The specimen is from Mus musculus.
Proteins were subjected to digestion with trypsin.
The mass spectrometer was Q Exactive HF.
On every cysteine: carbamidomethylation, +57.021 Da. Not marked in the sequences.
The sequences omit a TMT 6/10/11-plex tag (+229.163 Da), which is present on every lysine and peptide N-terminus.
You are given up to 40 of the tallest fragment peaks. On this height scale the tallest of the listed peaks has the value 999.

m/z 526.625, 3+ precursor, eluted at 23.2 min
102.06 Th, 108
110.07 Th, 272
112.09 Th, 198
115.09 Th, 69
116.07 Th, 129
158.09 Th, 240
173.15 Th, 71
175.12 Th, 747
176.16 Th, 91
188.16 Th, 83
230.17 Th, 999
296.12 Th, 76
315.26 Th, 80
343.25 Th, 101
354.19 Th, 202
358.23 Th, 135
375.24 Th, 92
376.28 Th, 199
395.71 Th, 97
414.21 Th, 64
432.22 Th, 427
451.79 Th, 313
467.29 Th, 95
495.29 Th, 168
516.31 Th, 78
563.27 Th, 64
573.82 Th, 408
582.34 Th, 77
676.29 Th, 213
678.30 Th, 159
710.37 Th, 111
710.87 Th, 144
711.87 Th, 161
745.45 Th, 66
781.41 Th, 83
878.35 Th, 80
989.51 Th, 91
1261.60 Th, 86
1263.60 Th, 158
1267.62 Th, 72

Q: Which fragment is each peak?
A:
mz,ion
175.12,y1
432.22,y3
676.29,y5
878.35,y7
343.25,b1
451.79,b4++
516.31,b5++
573.82,b6++
158.09,y1-NH3
414.21,y3-H2O
315.26,a1
102.06,imm(E)
112.09,imm(R-NH3)
230.17,whole tag

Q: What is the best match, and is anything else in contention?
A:
1. LKSDEDQER, 99%

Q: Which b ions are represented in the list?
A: b1, b4, b5 and b6.